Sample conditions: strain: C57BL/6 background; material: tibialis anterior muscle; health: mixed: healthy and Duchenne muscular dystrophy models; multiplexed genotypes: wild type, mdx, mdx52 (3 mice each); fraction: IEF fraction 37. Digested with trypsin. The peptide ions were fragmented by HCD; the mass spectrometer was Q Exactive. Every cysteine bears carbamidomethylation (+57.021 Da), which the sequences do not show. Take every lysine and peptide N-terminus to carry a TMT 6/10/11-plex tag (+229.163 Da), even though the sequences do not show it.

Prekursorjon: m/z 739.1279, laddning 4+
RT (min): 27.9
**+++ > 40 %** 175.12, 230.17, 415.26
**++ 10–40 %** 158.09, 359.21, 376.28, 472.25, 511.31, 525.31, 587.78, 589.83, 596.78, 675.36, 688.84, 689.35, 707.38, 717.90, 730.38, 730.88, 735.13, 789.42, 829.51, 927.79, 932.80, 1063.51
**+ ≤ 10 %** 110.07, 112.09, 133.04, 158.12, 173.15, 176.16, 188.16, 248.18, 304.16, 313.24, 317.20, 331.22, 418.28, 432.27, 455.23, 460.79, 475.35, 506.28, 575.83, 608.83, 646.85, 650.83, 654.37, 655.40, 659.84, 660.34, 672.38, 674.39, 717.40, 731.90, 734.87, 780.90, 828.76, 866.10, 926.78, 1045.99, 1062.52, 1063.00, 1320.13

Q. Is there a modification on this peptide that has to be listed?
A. No modification to report.

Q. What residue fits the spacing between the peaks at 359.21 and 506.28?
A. The gap comes to 147.07. The residue that fits is phenylalanine (F), residue mass 147.07.

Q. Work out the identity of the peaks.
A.
175.12: y1 +R
304.16: y2 +E
472.25: y4 +PA
829.51: y5 +K
415.26: y5^2
608.83: y9^2
688.84: y10^2 +C
1045.99: y17^2
359.21: b1 +E
506.28: b2 +F
432.27: b3^2 +K
460.79: b4^2 +G
525.31: b5^2 +E
589.83: b6^2 +E
646.85: b7^2 +N
675.36: b8^2 +G
731.90: b9^2 +I
789.42: b10^2 +D
1063.00: b15^2
158.09: y1-NH3
455.23: y4-NH3
780.90: b10-NH3^2
331.22: a1
734.87: p-NH3^4
655.40: internal KPAE
112.09: imm R-NH3
133.04: imm C(cam)
230.17: intact tag
689.35: y10^2 iso1
735.13: p-NH3^4 iso1
1063.51: b15^2 iso1

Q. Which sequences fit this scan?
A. EFKGEENGIDCSQGDKPAER 99%

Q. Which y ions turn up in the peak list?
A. y1, y2, y4, y5, y9, y10 and y17.

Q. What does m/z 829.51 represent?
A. Ion y5 is the peak at m/z 829.51: the last 5 residues (KPAER), charge 1+.

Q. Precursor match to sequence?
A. The m/z should be 739.1287 in theory, so the error is -1.0 ppm.